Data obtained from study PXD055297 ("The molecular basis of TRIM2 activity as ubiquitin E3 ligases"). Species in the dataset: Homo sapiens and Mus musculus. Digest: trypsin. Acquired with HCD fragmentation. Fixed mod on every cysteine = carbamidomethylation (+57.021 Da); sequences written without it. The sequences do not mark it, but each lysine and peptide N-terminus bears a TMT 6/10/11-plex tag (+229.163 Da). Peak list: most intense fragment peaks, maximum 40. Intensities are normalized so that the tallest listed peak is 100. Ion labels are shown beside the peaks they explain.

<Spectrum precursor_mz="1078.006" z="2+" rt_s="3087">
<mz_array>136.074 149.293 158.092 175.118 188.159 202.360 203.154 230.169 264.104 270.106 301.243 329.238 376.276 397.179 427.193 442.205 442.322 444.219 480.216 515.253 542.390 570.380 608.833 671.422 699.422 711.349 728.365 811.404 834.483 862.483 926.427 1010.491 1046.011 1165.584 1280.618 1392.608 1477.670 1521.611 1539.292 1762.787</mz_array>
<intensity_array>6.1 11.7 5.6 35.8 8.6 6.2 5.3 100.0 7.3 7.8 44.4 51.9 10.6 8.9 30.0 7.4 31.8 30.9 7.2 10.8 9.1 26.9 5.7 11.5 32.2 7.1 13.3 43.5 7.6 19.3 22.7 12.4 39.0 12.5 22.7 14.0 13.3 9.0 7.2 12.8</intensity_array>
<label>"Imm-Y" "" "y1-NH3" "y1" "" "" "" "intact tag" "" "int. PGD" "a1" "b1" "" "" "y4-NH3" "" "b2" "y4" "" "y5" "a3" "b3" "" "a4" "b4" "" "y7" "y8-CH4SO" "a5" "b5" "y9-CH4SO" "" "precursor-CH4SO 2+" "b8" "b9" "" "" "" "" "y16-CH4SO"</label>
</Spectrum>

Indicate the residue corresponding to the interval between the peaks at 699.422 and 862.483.
A difference of 163.061 is observed; it matches tyrosine (Y), residue mass 163.063.

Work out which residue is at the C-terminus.
Arginine (R)

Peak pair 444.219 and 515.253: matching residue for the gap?
Subtraction gives 71.034, which matches the residue mass of alanine (A) (71.037).

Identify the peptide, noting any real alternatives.
  VLQEYTSDDM[Oxidation]NVAPGDR (90%)

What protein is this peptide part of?
Brefeldin A-inhibited guanine nucleotide-exchange protein 2 (ARFGEF2, Q9Y6D5, Homo sapiens), residues 1307 to 1323; the same sequence is also encoded elsewhere (other genes: 1).

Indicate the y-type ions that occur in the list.
y1, y4, y5 and y7.

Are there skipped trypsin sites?
None present.